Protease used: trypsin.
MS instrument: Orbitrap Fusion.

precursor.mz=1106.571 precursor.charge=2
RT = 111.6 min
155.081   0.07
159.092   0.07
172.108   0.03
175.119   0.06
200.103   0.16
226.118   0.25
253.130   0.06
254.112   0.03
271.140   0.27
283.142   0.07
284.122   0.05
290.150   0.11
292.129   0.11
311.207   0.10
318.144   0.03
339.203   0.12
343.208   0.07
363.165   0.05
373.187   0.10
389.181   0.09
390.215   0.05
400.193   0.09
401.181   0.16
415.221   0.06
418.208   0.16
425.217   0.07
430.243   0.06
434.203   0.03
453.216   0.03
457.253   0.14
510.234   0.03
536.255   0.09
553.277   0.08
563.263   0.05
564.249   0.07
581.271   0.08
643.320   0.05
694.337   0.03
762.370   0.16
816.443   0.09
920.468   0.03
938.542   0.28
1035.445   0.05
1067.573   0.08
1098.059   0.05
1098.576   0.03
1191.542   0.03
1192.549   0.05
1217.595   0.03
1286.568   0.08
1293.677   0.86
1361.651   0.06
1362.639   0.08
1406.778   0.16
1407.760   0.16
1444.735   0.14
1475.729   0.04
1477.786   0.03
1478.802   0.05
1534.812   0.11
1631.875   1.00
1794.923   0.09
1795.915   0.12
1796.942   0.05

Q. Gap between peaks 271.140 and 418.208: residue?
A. Gap of 147.068 observed, consistent with residue mass 147.068 for phenylalanine (F).

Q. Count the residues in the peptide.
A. 21 residues in total.

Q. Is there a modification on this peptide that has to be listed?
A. None.

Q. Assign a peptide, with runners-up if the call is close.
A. {"QAAFYPGALPEEPGQLLSPAR": "secure"}

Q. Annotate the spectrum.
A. 175.119 -> y(1) +R; 343.208 -> y(3) +PA; 430.243 -> y(4) +S; 938.542 -> y(9); 1067.573 -> y(10) +E; 1293.677 -> y(12) +PE; 1477.786 -> y(14) +AL; 1534.812 -> y(15) +G; 1631.875 -> y(16) +P; 816.443 -> y(16)^2; 1794.923 -> y(17) +Y; 200.103 -> b(2) +QA; 271.140 -> b(3) +A; 418.208 -> b(4) +F; 581.271 -> b(5) +Y; 253.130 -> b(3)-H2O; 254.112 -> b(3)-NH3; 400.193 -> b(4)-H2O; 401.181 -> b(4)-NH3; 563.263 -> b(5)-H2O; 564.249 -> b(5)-NH3; 172.108 -> a(2); 390.215 -> a(4); 553.277 -> a(5); 1098.059 -> precursor-NH3^2; 155.081 -> int. PG; 226.118 -> int. PGA; 283.142 -> int. PGQ; 284.122 -> int. EPG; 290.150 -> int. AAF; 318.144 -> int. YPG; 339.203 -> int. PGAL; 389.181 -> int. YPGA; 1478.802 -> y(14) isotope; 1795.915 -> y(17) isotope

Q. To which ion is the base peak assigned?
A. It is y(16) at m/z 1631.875: the last 16 residues (PGALPEEPGQLLSPAR), charge 1+.

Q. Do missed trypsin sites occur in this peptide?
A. Missed cleavages: none.